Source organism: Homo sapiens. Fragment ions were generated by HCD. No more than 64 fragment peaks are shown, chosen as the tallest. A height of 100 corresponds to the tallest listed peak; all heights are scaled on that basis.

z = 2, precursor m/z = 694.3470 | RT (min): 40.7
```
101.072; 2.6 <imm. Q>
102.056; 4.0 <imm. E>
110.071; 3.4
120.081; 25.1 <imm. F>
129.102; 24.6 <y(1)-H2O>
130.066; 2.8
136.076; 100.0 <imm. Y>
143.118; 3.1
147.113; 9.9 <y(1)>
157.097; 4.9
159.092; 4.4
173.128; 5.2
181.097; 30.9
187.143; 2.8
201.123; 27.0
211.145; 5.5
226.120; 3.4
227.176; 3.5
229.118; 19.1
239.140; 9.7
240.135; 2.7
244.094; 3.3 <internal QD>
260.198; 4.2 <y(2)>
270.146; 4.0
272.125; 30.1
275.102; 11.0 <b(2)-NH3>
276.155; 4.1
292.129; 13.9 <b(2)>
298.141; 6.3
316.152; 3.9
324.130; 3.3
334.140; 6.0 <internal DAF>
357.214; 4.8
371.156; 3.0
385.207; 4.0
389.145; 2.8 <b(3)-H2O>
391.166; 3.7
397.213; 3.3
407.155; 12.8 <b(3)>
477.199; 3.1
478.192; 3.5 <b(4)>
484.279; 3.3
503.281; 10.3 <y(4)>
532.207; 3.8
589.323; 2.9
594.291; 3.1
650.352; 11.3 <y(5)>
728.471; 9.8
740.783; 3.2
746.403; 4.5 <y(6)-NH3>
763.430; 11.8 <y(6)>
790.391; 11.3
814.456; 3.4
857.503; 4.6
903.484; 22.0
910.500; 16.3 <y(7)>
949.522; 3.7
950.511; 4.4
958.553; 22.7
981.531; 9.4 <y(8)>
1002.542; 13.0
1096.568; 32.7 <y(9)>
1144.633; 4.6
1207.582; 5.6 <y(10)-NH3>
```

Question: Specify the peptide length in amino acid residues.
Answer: The peptide has 11 residues.

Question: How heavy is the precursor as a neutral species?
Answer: Mass (neutral) 1386.679 Da, computed as (m/z − 1.00728) × 2.

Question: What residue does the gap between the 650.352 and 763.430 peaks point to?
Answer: The spacing of 113.078 matches leucine or isoleucine (L/I), whose residue mass is 113.084.

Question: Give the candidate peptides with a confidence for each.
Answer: YQDAFLFNELK, high

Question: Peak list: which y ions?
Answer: y1, y2, y4, y5, y6, y7, y8 and y9.

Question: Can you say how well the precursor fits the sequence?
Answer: Referenced to the computed m/z of 694.3483, the error is -1.8 ppm.